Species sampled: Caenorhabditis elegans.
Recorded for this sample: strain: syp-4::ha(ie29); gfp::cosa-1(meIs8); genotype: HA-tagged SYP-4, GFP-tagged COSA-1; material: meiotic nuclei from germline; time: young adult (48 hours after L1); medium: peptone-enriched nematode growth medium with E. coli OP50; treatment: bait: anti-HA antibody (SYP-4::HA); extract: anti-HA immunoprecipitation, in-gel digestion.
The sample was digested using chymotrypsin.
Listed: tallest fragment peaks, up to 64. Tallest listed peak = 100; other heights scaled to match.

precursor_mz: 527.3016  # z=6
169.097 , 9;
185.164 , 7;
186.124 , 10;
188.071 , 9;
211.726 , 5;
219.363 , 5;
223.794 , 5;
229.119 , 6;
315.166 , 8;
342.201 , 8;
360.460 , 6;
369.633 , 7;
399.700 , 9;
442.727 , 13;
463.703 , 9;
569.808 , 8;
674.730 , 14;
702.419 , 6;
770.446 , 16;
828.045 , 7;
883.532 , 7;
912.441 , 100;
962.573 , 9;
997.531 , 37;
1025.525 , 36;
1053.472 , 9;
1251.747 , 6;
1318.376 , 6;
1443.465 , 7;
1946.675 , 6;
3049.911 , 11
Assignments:
- y7, 770.446
- y8, 883.532
- y20^2+, 962.573
- b8^2+, 399.700
- b9, 912.441
- b10, 1025.525
- b11^2+, 569.808
- a10, 997.531
- int PA, 169.097
- int GK, 186.124
Suggested sequence: RDGRGAGQNIIPASTGAAKAVGKVIPELNGKL (confidence 60%)
Observed mass: 3157.766 Da